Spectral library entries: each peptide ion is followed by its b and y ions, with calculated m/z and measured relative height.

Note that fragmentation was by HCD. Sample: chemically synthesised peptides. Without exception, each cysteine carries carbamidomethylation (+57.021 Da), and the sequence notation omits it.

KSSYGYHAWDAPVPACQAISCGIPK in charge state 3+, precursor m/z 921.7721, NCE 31
BEGIN PEAKS
147.113	8% y1
244.166	84% y2
357.250	3% y3
412.190	6% b7^2+
414.271	5% y4
447.709	5% b8^2+
540.749	8% b9^2+
567.276	9% y10^2+
574.302	10% y5
598.262	35% b10^2+
633.781	64% b11^2+
651.321	84% y12^2+
661.334	31% y6
682.307	60% b12^2+
686.314	5% b6
700.855	3% y13^2+
731.841	30% b13^2+
749.381	6% y14^2+
774.418	18% y7
780.367	4% b14^2+
784.900	4% y15^2+
815.886	6% b15^2+
823.373	11% b7
845.455	24% y8
894.410	19% b8
895.901	4% b16^2+
973.514	14% y9
995.449	9% b18^2+
1080.490	7% b9
1133.544	19% y10
1195.517	16% b10
1204.581	15% y11
1260.575	4% b23^2+
1266.554	37% b11
1301.634	100% y12
1363.607	4% b12
1400.703	4% y13
1462.675	49% b13
1497.755	12% y14
END PEAKS

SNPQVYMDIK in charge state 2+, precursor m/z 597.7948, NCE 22
BEGIN PEAKS
147.113	2% y1
202.082	13% b2
260.197	5% y2
299.135	1% b3
375.224	1% y3
427.194	1% b4
497.257	100% y8^2+
506.264	1% y4
526.262	2% b5
554.279	1% y9^2+
669.328	8% y5
689.325	1% b6
768.396	5% y6
820.366	1% b7
896.455	2% y7
993.507	20% y8
END PEAKS

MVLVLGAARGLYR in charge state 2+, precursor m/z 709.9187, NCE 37
BEGIN PEAKS
175.119	51% y1
231.116	100% b2
338.182	4% y2
344.200	84% b3
403.735	1% y7^2+
432.246	5% y8^2+
443.269	19% b4
451.266	1% y3
488.788	7% y9^2+
508.288	15% y4
538.322	11% y10^2+
556.353	1% b5
594.864	24% y11^2+
644.398	10% y12^2+
664.389	1% y5
735.426	3% y6
806.463	3% y7
863.485	18% y8
911.549	5% b9
968.571	1% b10
976.569	18% y9
1075.637	9% y10
1081.655	6% b11
1188.721	6% y11
1244.718	10% b12
END PEAKS

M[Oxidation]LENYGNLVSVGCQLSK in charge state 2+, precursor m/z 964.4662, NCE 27
BEGIN PEAKS
147.113	2% y1
234.145	10% y2
261.127	29% b2
347.229	6% y3
390.169	25% b3
475.287	4% y4
504.212	13% b4
635.318	6% y5
667.276	27% b5
692.340	65% y6
791.408	22% y7
838.340	4% b7
878.440	100% y8
951.424	12% b8
977.508	45% y9
1050.492	8% b9
1090.593	20% y10
1137.525	2% b10
1204.635	16% y11
1261.657	61% y12
1424.720	24% y13
1538.763	23% y14
1667.806	10% y15
1780.890	1% y16
END PEAKS

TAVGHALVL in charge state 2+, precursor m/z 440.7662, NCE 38
BEGIN PEAKS
132.102	65% y1
173.092	62% b2
231.170	16% y2
233.624	16% b5^2+
269.143	12% b6^2+
272.160	2% b3
325.685	1% b7^2+
329.182	2% b4
466.241	40% b5
537.278	100% b6
552.350	1% y5
609.372	2% y6
650.362	32% b7
708.440	1% y7
749.430	2% b8
END PEAKS

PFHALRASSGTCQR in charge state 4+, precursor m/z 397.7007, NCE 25
BEGIN PEAKS
175.119	12% y1
191.597	2% b3^2+
232.108	15% y3^2+
245.128	7% b2
282.632	7% y4^2+
294.164	2% b8^3+
303.178	54% y2
323.175	4% b9^3+
342.182	4% b10^3+
361.708	4% b6^2+
375.865	7% b11^3+
382.187	11% b3
397.227	11% b7^2+
440.743	12% b8^2+
448.558	6% y12^3+
453.224	4% b4
463.208	100% y3
484.259	18% b9^2+
497.581	4% y13^3+
512.770	72% b10^2+
563.294	19% b11^2+
564.256	11% y4
568.285	3% y10^2+
603.804	7% y11^2+
621.277	1% y5
880.479	1% b8
1024.532	2% b10
END PEAKS

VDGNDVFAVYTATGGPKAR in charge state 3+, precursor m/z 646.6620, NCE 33
BEGIN PEAKS
175.119	10% y1
215.103	47% b2
236.156	1% y4^2+
246.156	7% y2
264.666	1% y5^2+
272.124	11% b3
293.177	3% y6^2+
343.701	9% y7^2+
379.219	8% y8^2+
386.167	12% b4
429.743	18% y9^2+
471.304	10% y4
501.194	22% b5
511.275	39% y10^2+
528.325	15% y5
560.809	26% y11^2+
585.347	43% y6
596.328	30% y12^2+
600.262	3% b6
669.862	56% y13^2+
686.394	54% y7
747.331	2% b7
757.432	58% y8
776.910	9% y15^2+
818.368	6% b8
833.931	3% y16^2+
858.479	82% y9
862.442	14% y17^2+
917.436	3% b9
919.955	15% y18^2+
1021.543	100% y10
1120.611	35% y11
1191.648	31% y12
1338.716	26% y13
1437.785	2% y14
END PEAKS

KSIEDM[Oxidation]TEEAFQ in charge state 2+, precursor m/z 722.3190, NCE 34
BEGIN PEAKS
147.076	100% y1
216.134	1% b2
294.145	43% y2
329.218	3% b3
360.665	1% b6^2+
365.182	2% y3
411.189	1% b7^2+
458.261	5% b4
475.710	1% b8^2+
494.225	1% y4
540.232	2% b9^2+
573.288	6% b5
575.750	1% b10^2+
720.323	5% b6
821.371	5% b7
950.414	6% b8
1079.456	9% b9
1150.493	13% b10
1297.562	3% b11
END PEAKS

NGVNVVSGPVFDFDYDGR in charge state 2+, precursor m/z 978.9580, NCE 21
BEGIN PEAKS
271.140	15% b3
385.183	9% b4
484.251	34% b5
583.320	19% b6
670.352	8% b7
727.373	10% b8
843.892	13% y15^2+
1034.421	12% y8
1230.543	20% y10
1287.564	47% y11
1374.596	100% y12
1473.664	46% y13
1572.733	9% y14
1686.776	16% y15
END PEAKS

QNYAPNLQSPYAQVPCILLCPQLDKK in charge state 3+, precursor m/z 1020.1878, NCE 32
BEGIN PEAKS
147.113	7% y1
243.109	41% b2
275.208	15% y2
390.235	6% y3
406.172	44% b3
477.209	22% b4
503.319	5% y4
728.430	62% y6
742.902	32% y12^2+
792.436	5% y13^2+
801.389	8% b7
888.461	51% y7
929.448	7% b8
1001.545	21% y8
1016.480	8% b9
1022.042	6% y17^2+
1114.629	24% y9
1227.713	8% y10
1291.677	12% y22^2+
1387.744	9% y11
1484.796	100% y12
1583.865	9% y13
1711.923	6% y14
END PEAKS

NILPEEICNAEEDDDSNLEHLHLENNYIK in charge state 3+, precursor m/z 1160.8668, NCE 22
BEGIN PEAKS
147.113	1% y1
228.134	86% b2
341.218	67% b3
567.314	1% b5
640.841	1% y10^2+
651.346	2% y5
696.356	4% b6
705.362	2% y11^2+
809.440	5% b7
862.442	4% y14^2+
893.473	1% y7
919.955	3% y15^2+
969.471	1% b8
977.469	2% y16^2+
1030.532	2% y8
1034.982	3% y17^2+
1099.503	2% y18^2+
1154.551	2% b10
1164.025	4% y19^2+
1199.543	3% y20^2+
1256.565	7% y21^2+
1336.580	14% y22^2+
1393.122	6% y23^2+
1457.643	3% y24^2+
1522.165	4% y25^2+
1570.691	100% y26^2+
1627.233	12% y27^2+
END PEAKS

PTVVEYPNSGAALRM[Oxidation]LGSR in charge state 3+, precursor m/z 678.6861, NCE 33
BEGIN PEAKS
175.119	10% y1
199.108	70% b2
262.151	1% y2
298.176	56% b3
319.172	2% y3
397.245	19% b4
432.257	3% y4
526.287	14% b5
567.806	2% y11^2+
579.292	2% y5
624.828	4% y12^2+
673.354	100% y13^2+
689.350	6% b6
754.886	75% y14^2+
801.901	4% b15^2+
819.407	87% y15^2+
868.941	89% y16^2+
918.475	54% y17^2+
968.999	32% y18^2+
END PEAKS

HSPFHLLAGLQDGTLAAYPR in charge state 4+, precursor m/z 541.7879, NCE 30
BEGIN PEAKS
175.119	5% y1
225.098	13% b2
272.172	12% y2
289.158	1% y5^2+
303.643	17% b5^2+
345.700	3% y6^2+
360.185	15% b6^2+
401.221	3% b11^3+
416.727	11% b7^2+
435.235	23% y3
439.563	4% b12^3+
452.245	8% b8^2+
469.219	6% b4
480.756	36% b9^2+
492.253	5% b14^3+
506.272	66% y4
537.298	21% b10^2+
577.306	100% b17^3+
577.309	100% y5
601.327	15% b11^2+
606.278	8% b5
658.841	11% b12^2+
687.352	18% b13^2+
690.393	22% y6
719.362	4% b6
737.875	14% b14^2+
791.441	4% y7
832.446	6% b7
848.462	3% y8
903.484	5% b8
960.505	5% b9
963.489	3% y9
END PEAKS

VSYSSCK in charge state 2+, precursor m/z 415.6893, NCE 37
BEGIN PEAKS
147.113	68% y1
187.108	23% b2
307.143	100% y2
394.175	62% y3
481.208	80% y4
644.271	28% y5
731.303	38% y6
END PEAKS